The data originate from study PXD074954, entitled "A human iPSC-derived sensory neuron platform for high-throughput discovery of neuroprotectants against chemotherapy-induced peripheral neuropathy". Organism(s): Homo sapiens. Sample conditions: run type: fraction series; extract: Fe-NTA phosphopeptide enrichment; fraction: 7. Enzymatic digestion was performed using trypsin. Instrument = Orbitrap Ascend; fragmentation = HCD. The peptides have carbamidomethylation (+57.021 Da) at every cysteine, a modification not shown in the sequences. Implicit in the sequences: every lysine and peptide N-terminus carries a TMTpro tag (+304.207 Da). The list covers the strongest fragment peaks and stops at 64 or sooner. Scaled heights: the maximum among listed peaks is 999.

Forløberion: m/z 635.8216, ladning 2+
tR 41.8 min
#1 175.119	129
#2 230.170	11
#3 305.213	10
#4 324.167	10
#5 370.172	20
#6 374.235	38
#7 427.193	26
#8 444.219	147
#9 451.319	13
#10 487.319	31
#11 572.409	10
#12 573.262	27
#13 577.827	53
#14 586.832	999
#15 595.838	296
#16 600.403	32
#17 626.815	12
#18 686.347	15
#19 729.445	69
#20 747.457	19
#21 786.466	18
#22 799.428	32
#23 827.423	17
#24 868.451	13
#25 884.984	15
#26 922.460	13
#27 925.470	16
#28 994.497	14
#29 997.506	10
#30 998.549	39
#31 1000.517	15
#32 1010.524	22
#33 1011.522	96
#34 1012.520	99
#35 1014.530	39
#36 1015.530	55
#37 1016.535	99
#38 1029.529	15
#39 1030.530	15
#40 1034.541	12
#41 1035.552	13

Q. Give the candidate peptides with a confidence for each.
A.
#1 S(+79.97)LIEGPDR: 0.99

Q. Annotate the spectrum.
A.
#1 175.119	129 y1
#2 230.170	11 ?
#3 305.213	10 intact tag
#4 324.167	10 ?
#5 370.172	20 y3-17
#6 374.235	38 ?
#7 427.193	26 y4-17
#8 444.219	147 y4
#9 451.319	13 ?
#10 487.319	31 b2-98
#11 572.409	10 ?
#12 573.262	27 y5
#13 577.827	53 ?
#14 586.832	999 prec-98^2
#15 595.838	296 ?
#16 600.403	32 b3-98
#17 626.815	12 prec-18^2
#18 686.347	15 y6
#19 729.445	69 b4-98
#20 747.457	19 ?
#21 786.466	18 b5-98
#22 799.428	32 y7
#23 827.423	17 b4
#24 868.451	13 ?
#25 884.984	15 ?
#26 922.460	13 ?
#27 925.470	16 ?
#28 994.497	14 ?
#29 997.506	10 ?
#30 998.549	39 b7-98
#31 1000.517	15 ?
#32 1010.524	22 ?
#33 1011.522	96 ?
#34 1012.520	99 ?
#35 1014.530	39 ?
#36 1015.530	55 ?
#37 1016.535	99 ?
#38 1029.529	15 ?
#39 1030.530	15 ?
#40 1034.541	12 ?
#41 1035.552	13 ?

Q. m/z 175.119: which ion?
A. Assignment for m/z 175.119: y1, i.e. the last residue (R), charge 1+.

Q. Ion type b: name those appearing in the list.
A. b4.